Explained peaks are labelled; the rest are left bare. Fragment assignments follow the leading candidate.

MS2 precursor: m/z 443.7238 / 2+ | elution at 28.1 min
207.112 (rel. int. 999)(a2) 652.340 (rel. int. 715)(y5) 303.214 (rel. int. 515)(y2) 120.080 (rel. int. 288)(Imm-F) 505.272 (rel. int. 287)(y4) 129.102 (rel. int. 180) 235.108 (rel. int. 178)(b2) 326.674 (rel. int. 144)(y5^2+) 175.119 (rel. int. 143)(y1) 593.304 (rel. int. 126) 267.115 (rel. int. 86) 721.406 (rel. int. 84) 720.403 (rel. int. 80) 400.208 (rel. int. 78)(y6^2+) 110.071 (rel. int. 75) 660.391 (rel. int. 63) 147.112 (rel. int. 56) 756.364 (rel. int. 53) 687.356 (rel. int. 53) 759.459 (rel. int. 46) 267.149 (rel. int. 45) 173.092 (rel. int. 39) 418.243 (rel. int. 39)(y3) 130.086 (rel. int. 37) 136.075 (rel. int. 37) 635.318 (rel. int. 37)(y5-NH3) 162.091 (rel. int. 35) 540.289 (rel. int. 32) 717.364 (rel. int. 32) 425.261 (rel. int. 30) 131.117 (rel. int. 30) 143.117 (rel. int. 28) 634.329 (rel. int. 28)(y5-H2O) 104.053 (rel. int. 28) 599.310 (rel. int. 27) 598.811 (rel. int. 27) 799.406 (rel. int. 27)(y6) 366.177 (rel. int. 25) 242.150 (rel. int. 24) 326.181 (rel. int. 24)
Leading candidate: SFFSDKR, almost certain, 99%
Theoretical neutral mass: 885.4345 Da; Share of listed intensity explained: 71%; Bond coverage: 6 of 6; Protein match: Transmembrane emp24 domain-containing protein 7 (TMED7, Q9Y3B3); Position in protein: 210-216

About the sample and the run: Sample: Homo sapiens. Recorded for this sample: material: retinal pigment epithelium, organelle-enriched fraction; clinical group: no AMD (Minnesota Grading System stage 1). Digestion: trypsin. Data acquired on Orbitrap Fusion Lumos.